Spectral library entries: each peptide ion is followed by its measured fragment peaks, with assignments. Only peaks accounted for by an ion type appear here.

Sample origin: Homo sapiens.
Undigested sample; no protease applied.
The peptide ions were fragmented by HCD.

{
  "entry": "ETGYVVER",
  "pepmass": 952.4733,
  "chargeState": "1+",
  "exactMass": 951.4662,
  "peaks": [[112.086, 3, "imm R-NH3"], [136.075, 12, "imm Y"], [175.119, 77, "y1"], [199.143, 7, "int VV"], [288.119, 17, "b3"], [304.162, 8, "y2"], [423.188, 24, "a4"], [433.173, 24, "b4-H2O"], [451.185, 33, "b4"], [522.258, 12, "a5"], [532.235, 15, "b5-H2O"], [550.251, 19, "b5"], [722.383, 8, "y6"], [823.433, 36, "y7"], [934.463, 100, "precursor-H2O"], [935.453, 10, "precursor-NH3"]]
}
Estimated confidence: very high, 99%

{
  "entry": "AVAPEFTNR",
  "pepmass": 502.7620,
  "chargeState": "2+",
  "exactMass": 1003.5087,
  "peaks": [[143.118, 42, "a2"], [171.113, 67, "b2"], [175.119, 9, "y1"], [199.108, 14, "int PE-CO"], [227.103, 15, "int PE"], [242.150, 20, "b3"], [289.161, 8, "y2"], [382.190, 86, "y6++"], [390.210, 11, "y3"], [417.711, 14, "y7++"], [537.279, 49, "y4"], [666.321, 35, "y5"], [763.374, 100, "y6"]]
}
Estimated confidence: very high, 99%

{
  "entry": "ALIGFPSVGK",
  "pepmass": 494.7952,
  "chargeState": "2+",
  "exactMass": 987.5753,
  "peaks": [[120.081, 27, "imm F"], [157.134, 93, "a2"], [185.129, 52, "b2"], [187.108, 8, "y2-NH3"], [204.135, 10, "y2"], [303.204, 9, "y3"], [318.184, 10, "int IGF"], [355.239, 6, "b4"], [390.236, 7, "y4"], [487.287, 86, "y5"], [634.358, 30, "y6"], [691.378, 100, "y7"], [804.460, 73, "y8"]]
}
Estimated confidence: very high, 99%

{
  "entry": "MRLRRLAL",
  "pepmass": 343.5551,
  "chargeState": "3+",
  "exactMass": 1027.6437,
  "peaks": [[132.102, 55, "y1"], [185.128, 11, "y2-H2O"], [201.124, 100, "b3++"], [203.139, 14, "y2"], [271.123, 22, "b2-NH3"], [348.707, 77, "b5-NH3++"], [357.221, 16, "b5++"], [371.259, 17, "y6++"], [404.758, 18, "b6-H2O++"], [405.251, 55, "b6-NH3++"], [557.340, 10, "b4"], [611.402, 13, "y5-NH3"], [724.479, 15, "y6-NH3"]]
}
Estimated confidence: very high, 99%